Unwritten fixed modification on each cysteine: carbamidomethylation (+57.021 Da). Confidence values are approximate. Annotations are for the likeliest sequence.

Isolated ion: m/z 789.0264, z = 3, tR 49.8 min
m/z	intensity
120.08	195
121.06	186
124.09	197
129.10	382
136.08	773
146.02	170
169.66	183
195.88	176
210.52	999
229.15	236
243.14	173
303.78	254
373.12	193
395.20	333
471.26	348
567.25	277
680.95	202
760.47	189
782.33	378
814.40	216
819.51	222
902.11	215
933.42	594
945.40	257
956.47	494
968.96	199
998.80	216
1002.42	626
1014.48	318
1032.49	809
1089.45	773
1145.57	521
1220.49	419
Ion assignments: 395.20 y3, 567.25 y5, 782.33 y7, 945.40 y8, 1002.42 y9, 1089.45 y10, 1220.49 y11, 933.42 b8, 1032.49 b9, 1145.57 b10, 1014.48 b9-H2O, 120.08 Imm-F, 136.08 Imm-Y
Potential peptides: {"KFLQDGDEVIMSGYSQGDGYR": "probable"}
Chemical formula: C102H153N27O36S
Explained intensity: 54%
Cleavages seen: 9 of 20
From protein: Fumarylacetoacetase (LOC116295459, A0A6P8HUT2)
Location: 382-402
Neutral mass: 2364.057 Da

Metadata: The sample under study is from Actinia fragacea. The protein sample was treated with trypsin for digestion. Mass spectrometer: Q Exactive HF. Fragmentation method: HCD.